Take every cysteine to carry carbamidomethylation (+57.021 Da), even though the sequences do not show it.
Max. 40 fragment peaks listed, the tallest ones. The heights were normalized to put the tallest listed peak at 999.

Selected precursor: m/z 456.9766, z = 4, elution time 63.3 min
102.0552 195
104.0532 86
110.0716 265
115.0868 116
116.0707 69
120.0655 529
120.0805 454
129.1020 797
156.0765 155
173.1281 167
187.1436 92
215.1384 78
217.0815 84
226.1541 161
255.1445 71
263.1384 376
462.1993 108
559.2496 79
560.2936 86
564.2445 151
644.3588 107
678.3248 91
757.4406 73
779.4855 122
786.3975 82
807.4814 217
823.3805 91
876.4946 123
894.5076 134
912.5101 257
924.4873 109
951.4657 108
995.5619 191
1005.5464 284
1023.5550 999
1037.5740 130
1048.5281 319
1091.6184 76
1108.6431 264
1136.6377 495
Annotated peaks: 102.0552 E immonium | 104.0532 M immonium | 120.0805 F immonium | 263.1384 y2 | 462.1993 b4 | 559.2496 b5 | 560.2936 y10++ | 823.3805 y7 | 951.4657 y8 | 1048.5281 y9
Likeliest peptide: MKSDPFAPKTDSEKPF
Estimated probability: 90%
Not ruled out: -
Mods: none | Molecular formula: C82H125N19O26S | Calculated mass: 1823.8764 Da | Intensity explained: 23% | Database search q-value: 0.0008 | Protein's organism: Mus musculus | Stretches of unproven order: M1-D4, T10-K14, P15-F16

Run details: Source species: Mus musculus. No protease was used to prepare these peptides. Which instrument? Q Exactive.